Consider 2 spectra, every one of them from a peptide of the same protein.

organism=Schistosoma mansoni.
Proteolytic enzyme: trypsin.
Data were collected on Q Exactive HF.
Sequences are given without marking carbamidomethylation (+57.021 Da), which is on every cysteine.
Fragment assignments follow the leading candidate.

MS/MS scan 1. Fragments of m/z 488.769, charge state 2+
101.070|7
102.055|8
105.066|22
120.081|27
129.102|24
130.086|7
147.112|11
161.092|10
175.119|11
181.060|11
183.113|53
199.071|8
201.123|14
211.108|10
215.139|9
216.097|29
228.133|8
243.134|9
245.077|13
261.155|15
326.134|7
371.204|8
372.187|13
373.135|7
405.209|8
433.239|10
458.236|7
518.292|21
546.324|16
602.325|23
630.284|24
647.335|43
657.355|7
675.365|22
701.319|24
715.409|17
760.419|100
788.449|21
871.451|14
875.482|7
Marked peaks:
147.112 → y_1
433.239 → y_4
546.324 → y_5
675.365 → y_6
788.449 → y_7
875.482 → y_8
129.102 → y_1-H2O
130.086 → y_1-NH3
201.123 → y_2-NH3
657.355 → y_6-H2O
161.092 → a_2
102.055 → imm E
Candidate sequences:
1. TSLELTNAK 99%

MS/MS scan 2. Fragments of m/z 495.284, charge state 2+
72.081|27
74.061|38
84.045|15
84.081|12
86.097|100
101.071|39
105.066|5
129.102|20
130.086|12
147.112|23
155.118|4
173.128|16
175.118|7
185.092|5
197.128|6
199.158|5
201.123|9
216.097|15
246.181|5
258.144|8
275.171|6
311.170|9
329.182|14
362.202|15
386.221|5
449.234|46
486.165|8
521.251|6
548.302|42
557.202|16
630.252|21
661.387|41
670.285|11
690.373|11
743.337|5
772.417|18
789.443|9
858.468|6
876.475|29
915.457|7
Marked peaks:
147.112 → y_1
275.171 → y_2
362.202 → y_3
449.234 → y_4
548.302 → y_5
661.387 → y_6
789.443 → y_7
876.475 → y_8
201.123 → b_2
329.182 → b_3
129.102 → y_1-H2O
130.086 → y_1-NH3
258.144 → y_2-NH3
772.417 → y_7-NH3
386.221 → y_7-H2O^2
858.468 → y_8-H2O
311.170 → b_3-H2O
173.128 → a_2
216.097 → internal SQ
72.081 → imm V
84.045 → imm Q-NH3
84.081 → imm K-NH3
86.097 → imm L/I
101.071 → imm Q
Candidate sequences:
1. LSQLVSSQK 99%

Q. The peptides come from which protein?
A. LTD domain-containing protein (A0A5K4FB57).

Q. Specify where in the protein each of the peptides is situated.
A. TSLELTNAK (111-119), LSQLVSSQK (301-309).

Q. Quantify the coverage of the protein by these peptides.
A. 2%, that is 18 of 739 residues.